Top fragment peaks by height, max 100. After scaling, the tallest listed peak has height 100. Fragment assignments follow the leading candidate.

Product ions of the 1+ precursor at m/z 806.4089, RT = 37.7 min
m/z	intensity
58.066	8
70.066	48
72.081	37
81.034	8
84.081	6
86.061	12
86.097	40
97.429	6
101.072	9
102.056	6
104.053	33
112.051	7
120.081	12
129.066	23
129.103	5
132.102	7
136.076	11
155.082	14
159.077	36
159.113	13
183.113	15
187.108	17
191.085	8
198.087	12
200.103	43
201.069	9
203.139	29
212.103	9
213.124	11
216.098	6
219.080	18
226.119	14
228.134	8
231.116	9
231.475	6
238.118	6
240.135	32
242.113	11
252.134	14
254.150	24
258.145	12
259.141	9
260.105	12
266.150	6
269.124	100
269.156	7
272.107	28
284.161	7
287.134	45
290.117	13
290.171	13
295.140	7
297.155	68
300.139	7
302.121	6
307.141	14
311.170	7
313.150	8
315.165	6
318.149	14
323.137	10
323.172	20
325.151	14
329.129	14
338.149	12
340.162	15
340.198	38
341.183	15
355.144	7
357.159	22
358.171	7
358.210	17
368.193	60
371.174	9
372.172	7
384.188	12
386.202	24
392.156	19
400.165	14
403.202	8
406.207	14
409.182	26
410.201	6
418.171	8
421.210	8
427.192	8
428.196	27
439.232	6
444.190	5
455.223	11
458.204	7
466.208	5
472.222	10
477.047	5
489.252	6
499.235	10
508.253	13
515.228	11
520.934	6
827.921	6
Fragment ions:
| m/z | ion |
|---|---|
| 132.102 | y1+ +L |
| 203.139 | y2+ +A |
| 290.171 | y3+ +S |
| 421.210 | y4+ +M |
| 129.066 | b2+ +GA |
| 200.103 | b3+ +A |
| 287.134 | b4+ +S |
| 386.202 | b5+ +V |
| 403.202 | y4-H2O+ |
| 269.124 | b4-H2O+ |
| 368.193 | b5-H2O+ |
| 499.235 | b6-H2O+ |
| 101.072 | a2+ |
| 259.141 | a4+ |
| 358.210 | a5+ |
| 240.135 | int ASV-H2O |
| 258.145 | int ASV |
| 272.107 | int MSA-H2O |
| 290.117 | int MSA |
| 300.139 | int SVM-H2O |
| 318.149 | int SVM |
| 72.081 | imm. V |
| 86.097 | imm. L/I |
| 104.053 | imm. M |
Sequence: GAASVMSAL (99%)
Monoisotopic mass: 805.4004 Da
Precursor mass error: +1.5 ppm
Intensity explained: 39%
Backbone bonds with an ion: 7 of 8
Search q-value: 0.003
Protein match: Phospholipase A and acyltransferase 3 (PLAAT3, P53816)
Species: Homo sapiens
Measured neutral mass: 805.402 Da
Order not fixed by the main ion series: G1-A2

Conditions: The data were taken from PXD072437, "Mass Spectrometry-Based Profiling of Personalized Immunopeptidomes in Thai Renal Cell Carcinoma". Sample organism: Homo sapiens. Prep note: protease digestion skipped. Note that the instrument was Q Exactive HF.